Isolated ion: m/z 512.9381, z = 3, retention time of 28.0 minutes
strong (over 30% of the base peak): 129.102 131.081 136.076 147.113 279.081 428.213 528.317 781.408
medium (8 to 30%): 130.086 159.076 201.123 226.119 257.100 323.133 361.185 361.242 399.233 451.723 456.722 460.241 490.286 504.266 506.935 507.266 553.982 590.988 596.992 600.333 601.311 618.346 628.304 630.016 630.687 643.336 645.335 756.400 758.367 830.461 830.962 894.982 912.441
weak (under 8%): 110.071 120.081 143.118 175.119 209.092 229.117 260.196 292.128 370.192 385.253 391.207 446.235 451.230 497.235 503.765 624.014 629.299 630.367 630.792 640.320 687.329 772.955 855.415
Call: RELDNKYQETLK (prob. 99%)
PTMs: none; Chemical formula: C66H109N19O23; Monoisotopic mass: 1535.7944 Da; Mass error: -1.2 ppm; Cleavages seen: 8 of 11; Protein: Inhibitor of growth protein 2 (ING2, Q9H160); Residues: 50-61; Taxon: Homo sapiens; Precursor neutral mass: 1535.792 Da
Assignments: y1 at 147.113, y2 at 260.196, y3 at 361.242, y4 at 490.286, y5 at 618.346, y6 at 781.408, y6++ at 391.207, b3 at 399.233, b5 at 628.304, b6 at 756.400, y1-H2O at 129.102, y1-NH3 at 130.086, y5-H2O at 600.333, y5-NH3 at 601.311, y8-NH3++ at 503.765, b4-NH3 at 497.235, b6-NH3++ at 370.192, b7-H2O++ at 451.230, b7-NH3++ at 451.723, b10-NH3++ at 630.792, b11-NH3++ at 687.329, precursor-H2O+++ at 506.935, precursor-NH3+++ at 507.266, immonium Y at 136.076

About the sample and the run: The biological material was derived from Homo sapiens. Ion dissociation was performed by HCD.